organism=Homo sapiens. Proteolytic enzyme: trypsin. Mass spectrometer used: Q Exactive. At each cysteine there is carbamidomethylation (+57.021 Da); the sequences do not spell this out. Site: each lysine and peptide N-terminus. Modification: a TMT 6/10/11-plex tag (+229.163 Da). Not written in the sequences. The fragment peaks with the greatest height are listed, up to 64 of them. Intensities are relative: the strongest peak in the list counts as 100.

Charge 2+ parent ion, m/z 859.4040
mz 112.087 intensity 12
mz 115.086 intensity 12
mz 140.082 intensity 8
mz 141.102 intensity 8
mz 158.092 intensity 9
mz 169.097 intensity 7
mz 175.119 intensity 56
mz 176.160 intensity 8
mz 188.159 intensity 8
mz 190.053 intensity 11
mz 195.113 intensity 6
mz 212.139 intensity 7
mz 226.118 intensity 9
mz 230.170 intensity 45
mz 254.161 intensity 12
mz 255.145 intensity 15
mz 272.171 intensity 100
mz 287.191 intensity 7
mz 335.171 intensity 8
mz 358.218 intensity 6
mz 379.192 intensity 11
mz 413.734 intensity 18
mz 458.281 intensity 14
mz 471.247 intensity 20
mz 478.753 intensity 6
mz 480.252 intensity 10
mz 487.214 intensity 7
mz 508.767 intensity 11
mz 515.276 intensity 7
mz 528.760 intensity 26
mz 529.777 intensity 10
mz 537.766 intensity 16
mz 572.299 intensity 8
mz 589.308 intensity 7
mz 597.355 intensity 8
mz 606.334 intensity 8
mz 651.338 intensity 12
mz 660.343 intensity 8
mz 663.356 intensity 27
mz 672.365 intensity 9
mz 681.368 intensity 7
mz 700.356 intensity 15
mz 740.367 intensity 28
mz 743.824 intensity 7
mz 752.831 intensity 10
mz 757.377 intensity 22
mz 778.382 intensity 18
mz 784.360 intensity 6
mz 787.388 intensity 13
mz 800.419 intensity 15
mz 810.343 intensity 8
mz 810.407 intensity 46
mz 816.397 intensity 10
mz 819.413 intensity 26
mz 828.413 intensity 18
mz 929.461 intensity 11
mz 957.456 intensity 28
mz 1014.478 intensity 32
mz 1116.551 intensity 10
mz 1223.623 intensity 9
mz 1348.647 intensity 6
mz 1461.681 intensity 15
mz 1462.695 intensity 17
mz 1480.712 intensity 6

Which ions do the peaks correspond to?
175.119: y1 +R; 272.171: y2 +P; 287.191: b1 +G; 515.276: b5; 572.299: b6 +G; 700.356: b7 +Q; 757.377: b8 +G; 828.413: b9 +A; 957.456: b10 +E; 1014.478: b11 +G; 158.092: y1-NH3; 254.161: y2-H2O; 255.145: y2-NH3; 606.334: y6-H3PO4; 663.356: y7-H3PO4; 1348.647: b15-H3PO4; 672.365: a7; 800.419: a9; 929.461: a10; 810.407: p-H3PO4++; 195.113: internal-PP; 112.087: imm. R-NH3; 230.170: intact tag

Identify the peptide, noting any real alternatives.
{"GGGGGGQGAEGPPGT[Phospho]PR": "near certain"}

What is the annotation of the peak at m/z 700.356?
m/z 700.356 is identified as b7, representing the first 7 residues (GGGGGGQ), charge 1+.

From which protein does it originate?
Rho guanine nucleotide exchange factor 40 (ARHGEF40, Q8TER5), residues 357 to 373.

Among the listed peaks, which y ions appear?
y1 and y2.

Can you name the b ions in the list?
b1, b5, b6, b7, b8, b9, b10 and b11.